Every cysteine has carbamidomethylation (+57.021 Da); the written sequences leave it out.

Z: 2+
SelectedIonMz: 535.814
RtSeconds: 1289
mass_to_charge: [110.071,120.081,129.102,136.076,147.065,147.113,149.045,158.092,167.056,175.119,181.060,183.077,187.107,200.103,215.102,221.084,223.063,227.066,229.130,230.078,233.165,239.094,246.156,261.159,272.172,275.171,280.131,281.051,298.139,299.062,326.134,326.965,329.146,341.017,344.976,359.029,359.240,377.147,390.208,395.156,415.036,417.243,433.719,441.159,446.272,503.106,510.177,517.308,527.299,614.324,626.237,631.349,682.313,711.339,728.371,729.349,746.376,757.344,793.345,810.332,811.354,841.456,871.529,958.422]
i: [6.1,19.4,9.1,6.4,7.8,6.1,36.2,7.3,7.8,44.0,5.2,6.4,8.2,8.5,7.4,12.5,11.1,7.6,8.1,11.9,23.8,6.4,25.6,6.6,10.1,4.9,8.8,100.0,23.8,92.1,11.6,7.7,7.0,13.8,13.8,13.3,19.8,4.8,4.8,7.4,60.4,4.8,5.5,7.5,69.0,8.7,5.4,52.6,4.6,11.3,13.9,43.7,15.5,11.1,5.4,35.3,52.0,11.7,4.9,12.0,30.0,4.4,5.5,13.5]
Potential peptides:
- AQEVLLAAQK: moderate
Precursor neutral mass: 1069.613 Da
Peak assignments:
y1+	147.113
y2+	275.171
y4+	417.243
y8+	871.529
b2+	200.103
b3+	329.146
y1-H2O+	129.102
b2-NH3+	183.077
parent-NH3++	527.299

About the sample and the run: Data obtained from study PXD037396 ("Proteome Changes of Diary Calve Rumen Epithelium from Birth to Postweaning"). The sample was obtained from Bos taurus. Conditions of this sample: strain: Holstein; material: rumen epithelium. Cleaved with trypsin. Acquired on Q Exactive HF with HCD.